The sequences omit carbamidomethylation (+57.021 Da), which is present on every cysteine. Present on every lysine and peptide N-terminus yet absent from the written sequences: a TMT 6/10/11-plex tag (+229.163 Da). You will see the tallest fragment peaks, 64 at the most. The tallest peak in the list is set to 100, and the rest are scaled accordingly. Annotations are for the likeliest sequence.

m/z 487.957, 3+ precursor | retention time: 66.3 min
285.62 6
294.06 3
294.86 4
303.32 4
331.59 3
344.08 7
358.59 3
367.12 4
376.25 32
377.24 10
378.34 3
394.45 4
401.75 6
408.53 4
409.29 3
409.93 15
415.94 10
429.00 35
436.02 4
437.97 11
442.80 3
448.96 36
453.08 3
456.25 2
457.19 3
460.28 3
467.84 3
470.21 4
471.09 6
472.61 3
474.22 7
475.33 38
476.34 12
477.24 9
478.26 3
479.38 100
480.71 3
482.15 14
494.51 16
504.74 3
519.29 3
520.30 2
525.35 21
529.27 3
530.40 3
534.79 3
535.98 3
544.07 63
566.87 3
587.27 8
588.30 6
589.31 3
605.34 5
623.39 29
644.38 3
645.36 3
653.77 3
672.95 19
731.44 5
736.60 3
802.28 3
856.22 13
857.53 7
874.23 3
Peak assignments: {"y1": 376.25, "y1 isotope": 377.24, "b6-H2O++": 429.00, "b6++": 437.97, "y2": 475.33, "y2 isotope": 476.34, "precursor-H2O+++": 482.15, "b7++": 494.51, "b8++": 544.07, "b3": 587.27}
ID: DIEEASLVK
Assignment confidence: 95%
Elemental formula: C59[13C]8H114N12[15N]2O21 | Monoisotopic mass: 1460.8492 Da | Matched intensity: 36% | Bond coverage: 4 of 8 | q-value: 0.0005 | Species: Homo sapiens | Neutral mass: 1460.849 Da

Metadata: The sample analysed here came from Homo sapiens. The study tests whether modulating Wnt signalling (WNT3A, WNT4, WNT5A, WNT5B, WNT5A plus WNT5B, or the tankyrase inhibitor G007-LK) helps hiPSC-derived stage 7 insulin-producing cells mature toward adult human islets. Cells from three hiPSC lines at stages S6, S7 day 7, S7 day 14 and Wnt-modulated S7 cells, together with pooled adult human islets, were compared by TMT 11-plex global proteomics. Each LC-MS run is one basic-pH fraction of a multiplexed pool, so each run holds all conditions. Experimental condition: run type: fraction series; material: hiPSC-derived pancreatic endocrine cells and adult pancreatic islets (mixed in TMT pool); extract: basic pH reversed-phase peptide fraction. Protease for the digest: trypsin. Run on Orbitrap Fusion, fragmented with CID. Fragment m/z values are accurate only to about 0.5.